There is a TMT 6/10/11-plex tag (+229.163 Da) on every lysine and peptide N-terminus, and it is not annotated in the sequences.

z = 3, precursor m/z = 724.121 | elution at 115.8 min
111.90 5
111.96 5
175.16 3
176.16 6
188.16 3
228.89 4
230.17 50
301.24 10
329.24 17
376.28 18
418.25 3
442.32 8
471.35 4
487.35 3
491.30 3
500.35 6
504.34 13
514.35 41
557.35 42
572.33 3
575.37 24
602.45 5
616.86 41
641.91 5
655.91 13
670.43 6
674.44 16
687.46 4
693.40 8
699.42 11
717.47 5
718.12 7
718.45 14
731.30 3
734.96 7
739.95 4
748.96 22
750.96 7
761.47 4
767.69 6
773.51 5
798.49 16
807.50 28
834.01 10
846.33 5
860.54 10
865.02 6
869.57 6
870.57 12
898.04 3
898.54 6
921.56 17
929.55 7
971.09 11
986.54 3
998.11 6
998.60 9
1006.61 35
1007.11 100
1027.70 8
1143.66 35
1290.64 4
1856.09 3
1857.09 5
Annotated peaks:
376.28	y1 +K
504.34	y2 +Q
575.37	y3 +A
674.44	y4 +V
773.51	y5 +V
860.54	y6 +S
1143.66	y9 +PGE
572.33	y9++
750.96	y10++ +K
807.50	y11++ +L
865.02	y12++ +D
921.56	y13++ +L
329.24	b1 +V
442.32	b2 +L
557.35	b3 +D
670.43	b4 +L
1027.70	b5 +K
514.35	b5++
655.91	b8++ +PGE
699.42	b9++ +S
748.96	b10++ +V
798.49	b11++ +V
834.01	b12++ +A
898.04	b13++ +Q
739.95	b10-H2O++
301.24	a1
718.12	parent-H2O+++
718.45	parent-NH3+++
471.35	internal LK
230.17	tag ion
898.54	b13++ M+1
Assignment: VLDLKPGESVVAQK (very high)
Monoisotopic mass: 2169.3341 Da
Intensity explained: 59%
Backbone bonds with an ion: 11 of 13
Source protein: 3-hydroxyacyl-[acyl-carrier-protein] dehydratase (fabZ, A0A0D6U5M7)
Position in protein: 29-42
Taxon: Lacticaseibacillus rhamnosus
Precursor neutral mass: 2169.341 Da

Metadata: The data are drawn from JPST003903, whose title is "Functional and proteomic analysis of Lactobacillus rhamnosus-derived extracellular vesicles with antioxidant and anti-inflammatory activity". The sample material stems from Lacticaseibacillus rhamnosus. Protease used: trypsin. The experiment used HCD for fragmentation.